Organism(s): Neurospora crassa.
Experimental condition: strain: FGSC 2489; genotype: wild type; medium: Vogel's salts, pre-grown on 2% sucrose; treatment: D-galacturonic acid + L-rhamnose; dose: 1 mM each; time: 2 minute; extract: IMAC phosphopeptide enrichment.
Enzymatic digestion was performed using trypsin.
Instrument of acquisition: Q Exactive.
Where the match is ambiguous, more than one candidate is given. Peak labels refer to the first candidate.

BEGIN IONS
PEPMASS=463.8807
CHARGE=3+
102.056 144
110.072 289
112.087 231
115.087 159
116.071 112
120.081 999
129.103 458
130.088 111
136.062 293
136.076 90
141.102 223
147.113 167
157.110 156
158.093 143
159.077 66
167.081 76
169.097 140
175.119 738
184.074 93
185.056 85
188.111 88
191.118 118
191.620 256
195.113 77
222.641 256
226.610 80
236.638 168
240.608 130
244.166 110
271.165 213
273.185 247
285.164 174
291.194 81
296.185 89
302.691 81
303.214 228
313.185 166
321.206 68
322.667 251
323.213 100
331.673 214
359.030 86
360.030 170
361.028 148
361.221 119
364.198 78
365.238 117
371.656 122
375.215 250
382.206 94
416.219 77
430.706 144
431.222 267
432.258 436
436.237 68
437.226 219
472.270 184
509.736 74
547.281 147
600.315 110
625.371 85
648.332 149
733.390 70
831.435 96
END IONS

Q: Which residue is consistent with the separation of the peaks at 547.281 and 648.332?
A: The step is 101.051; threonine (T) has residue mass 101.048 and matches it.

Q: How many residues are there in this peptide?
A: A total of 11 residues.

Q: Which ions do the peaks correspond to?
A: [(175.119, "y1 +R"), (361.221, "y3 +SV"), (432.258, "y4 +A"), (547.281, "y5 +D"), (648.332, "y6 +T"), (157.110, "b2²⁺ +RR"), (240.608, "b3²⁺ +S[Phospho]"), (371.656, "b5²⁺ +FD"), (158.093, "y1-NH3"), (296.185, "b2-NH3"), (191.620, "b3-H3PO4²⁺"), (322.667, "b5-H3PO4²⁺"), (430.706, "b7-H3PO4²⁺"), (509.736, "b9-H3PO4²⁺"), (431.222, "parent-H3PO4³⁺"), (112.087, "imm. R-NH3"), (120.081, "imm. F")]

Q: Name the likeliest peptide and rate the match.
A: RRS[Phospho]FDTDASVR (0.99)